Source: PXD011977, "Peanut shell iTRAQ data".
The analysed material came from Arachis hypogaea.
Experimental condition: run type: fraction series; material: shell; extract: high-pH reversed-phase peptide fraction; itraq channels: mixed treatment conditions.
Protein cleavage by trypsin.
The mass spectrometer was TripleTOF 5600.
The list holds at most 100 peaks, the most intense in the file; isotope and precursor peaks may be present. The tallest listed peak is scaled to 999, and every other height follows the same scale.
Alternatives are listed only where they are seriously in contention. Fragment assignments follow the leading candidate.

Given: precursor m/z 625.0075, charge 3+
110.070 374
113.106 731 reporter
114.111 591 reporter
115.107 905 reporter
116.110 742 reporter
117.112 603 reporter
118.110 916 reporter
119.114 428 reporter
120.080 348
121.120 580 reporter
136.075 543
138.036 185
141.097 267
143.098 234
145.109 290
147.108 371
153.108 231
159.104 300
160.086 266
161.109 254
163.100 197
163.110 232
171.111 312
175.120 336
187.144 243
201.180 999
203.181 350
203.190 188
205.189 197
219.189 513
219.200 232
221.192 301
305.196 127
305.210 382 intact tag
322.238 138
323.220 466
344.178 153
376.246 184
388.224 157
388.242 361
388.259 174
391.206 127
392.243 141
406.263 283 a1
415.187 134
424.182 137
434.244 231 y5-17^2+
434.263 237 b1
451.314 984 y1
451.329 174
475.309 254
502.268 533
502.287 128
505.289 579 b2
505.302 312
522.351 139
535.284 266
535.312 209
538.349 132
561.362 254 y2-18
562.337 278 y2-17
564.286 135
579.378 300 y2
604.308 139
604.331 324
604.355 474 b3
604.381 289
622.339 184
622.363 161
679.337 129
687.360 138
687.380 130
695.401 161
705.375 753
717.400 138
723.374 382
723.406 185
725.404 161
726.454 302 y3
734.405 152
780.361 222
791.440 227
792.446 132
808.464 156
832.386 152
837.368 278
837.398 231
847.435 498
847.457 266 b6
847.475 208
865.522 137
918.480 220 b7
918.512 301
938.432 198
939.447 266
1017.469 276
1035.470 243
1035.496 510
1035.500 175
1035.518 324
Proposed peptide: [+304.2054]-EAVEGGAAGTFQK[+304.2054] (0.90)
Formula: C68[13C]14H133N21[15N]2O26; Calculated mass: 1872.0203 Da; Cleavages seen: 8 of 12; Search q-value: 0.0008; Observed mass: 1872.001 Da; Residues whose order the peaks leave open: E4-G6, A8-T10